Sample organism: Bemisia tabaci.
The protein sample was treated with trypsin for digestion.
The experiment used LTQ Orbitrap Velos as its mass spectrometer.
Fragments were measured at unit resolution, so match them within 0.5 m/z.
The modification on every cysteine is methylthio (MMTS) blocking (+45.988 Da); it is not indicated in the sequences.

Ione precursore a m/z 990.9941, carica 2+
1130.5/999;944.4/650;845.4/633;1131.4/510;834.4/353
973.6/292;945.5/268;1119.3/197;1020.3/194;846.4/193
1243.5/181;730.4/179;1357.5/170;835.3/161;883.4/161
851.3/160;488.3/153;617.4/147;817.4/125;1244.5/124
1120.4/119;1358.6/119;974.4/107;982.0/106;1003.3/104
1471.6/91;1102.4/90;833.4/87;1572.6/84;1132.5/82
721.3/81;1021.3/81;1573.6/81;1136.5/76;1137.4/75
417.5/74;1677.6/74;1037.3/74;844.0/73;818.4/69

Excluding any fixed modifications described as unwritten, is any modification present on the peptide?
No modifications to list.

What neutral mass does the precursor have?
1979.974 Da, where the mass equals 2 times (m/z − 1.00728).

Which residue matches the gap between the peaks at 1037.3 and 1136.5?
A difference of 99.2 is observed; it matches valine (V), residue mass 99.1.

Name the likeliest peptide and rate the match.
FFNTNNLWVDLEAIER
Reliability: high

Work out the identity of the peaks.
y9 (1130.5) | y8 (944.4) | y7 (845.4) | y9 M+1 (1131.4) | b7-17 (834.4) | y8 M+1 (945.5) | b9-17 (1119.3) | b8-17 (1020.3) | y7 M+1 (846.4) | y10 (1243.5) | y6 (730.4) | y11 (1357.5) | b7-17 M+1 (835.3) | b7 (851.3) | y4 (488.3) | y5 (617.4) | y10 M+1 (1244.5) | b9-17 M+1 (1120.4) | y11 M+1 (1358.6) | prec-18^2+ (982.0) | y12 (1471.6) | b7-18 (833.4) | y13 (1572.6) | b6-17 (721.3) | b8-17 M+1 (1021.3) | y13 M+1 (1573.6) | b9 (1136.5) | y3 (417.5) | b14 (1677.6) | b8 (1037.3) | y14^2+ (844.0)

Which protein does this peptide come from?
UTP--glucose-1-phosphate uridylyltransferase (BEMITA_LOCUS4952, A0A9P0F270), residues 348 to 363 (shared; other genes: 1).

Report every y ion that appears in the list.
y3, y4, y5, y6, y7, y8, y9, y10, y11, y12, y13 and y14.

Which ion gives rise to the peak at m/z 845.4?
What appears at m/z 845.4 is y7, namely the last 7 residues (DLEAIER), charge 1+.